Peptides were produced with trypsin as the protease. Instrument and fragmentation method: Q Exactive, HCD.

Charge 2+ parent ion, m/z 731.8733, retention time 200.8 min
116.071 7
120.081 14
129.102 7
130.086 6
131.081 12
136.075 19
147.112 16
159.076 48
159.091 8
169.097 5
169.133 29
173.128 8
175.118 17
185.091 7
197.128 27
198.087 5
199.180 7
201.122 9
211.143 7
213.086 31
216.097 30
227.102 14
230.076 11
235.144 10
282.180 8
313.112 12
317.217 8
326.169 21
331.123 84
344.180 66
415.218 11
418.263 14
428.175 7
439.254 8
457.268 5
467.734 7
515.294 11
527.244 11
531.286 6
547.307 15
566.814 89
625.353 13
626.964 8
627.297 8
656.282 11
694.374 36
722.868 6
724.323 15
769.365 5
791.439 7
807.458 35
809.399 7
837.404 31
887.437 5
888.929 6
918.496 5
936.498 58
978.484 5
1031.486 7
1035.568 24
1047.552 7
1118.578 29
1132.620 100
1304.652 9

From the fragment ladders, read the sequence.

Precursor record: m/z 731.8733 | charge 2+ | neutral mass 1461.732 Da.

The y series goes from the C-terminus, and its starting value is water plus a proton (19.018):
y1 147.112: +128.094 = K
y3 317.217: +170.105 = perhaps A + V, or G + L/I (order unknown)
y4 418.263: +101.046 = T
y5 547.307: +129.044 = E
y6 694.374: +147.067 = F
y7 807.458: +113.084 = L/I
y8 936.498: +129.040 = E
y9 1035.568: +99.070 = V
y10 1132.620: +97.052 = P
Remaining mass between the last y ion and MH+: 330.12 = residues not identified by this step

b ladder from the N-terminus, baseline proton = 1.007:
b2 159.076: +158.069 = perhaps A + S, or G + T (order unknown)
b3 216.097: +57.021 = G
b4 331.123: +115.026 = D
b5 428.175: +97.052 = P
b6 527.244: +99.069 = V
b7 656.282: +129.038 = E
b8 769.365: +113.083 = L/I

The steps fix [158.069 Da]GDPVELFET[170.105 Da]K, where a mass stands for residues that they leave open. Mass does not tell L from I, so L stands for either.

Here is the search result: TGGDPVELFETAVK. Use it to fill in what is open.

- TG: calculated 158.069, observed 158.069
- AV: calculated 170.106, observed 170.105
Whole peptide: calculated 1461.735 Da, measured 1461.732.

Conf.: 99%
Peak assignments: 147.11 (y1+) | 317.22 (y3+) | 418.26 (y4+) | 547.31 (y5+) | 694.37 (y6+) | 807.46 (y7+) | 936.50 (y8+) | 1035.57 (y9+) | 1132.62 (y10+) | 566.81 (y10++) | 159.08 (b2+) | 216.10 (b3+) | 331.12 (b4+) | 428.18 (b5+) | 527.24 (b6+) | 656.28 (b7+) | 769.37 (b8+) | 129.10 (y1-H2O+) | 130.09 (y1-NH3+) | 918.50 (y8-H2O+) | 198.09 (b3-H2O+) | 313.11 (b4-H2O+) | 131.08 (a2+) | 722.87 (prec-H2O++) | 169.13 (int PV-CO) | 185.09 (int DP-CO) | 197.13 (int PV) | 213.09 (int DP) | 230.08 (int GGD) | 326.17 (int PVE) | 439.25 (int PVEL) | 120.08 (F immonium)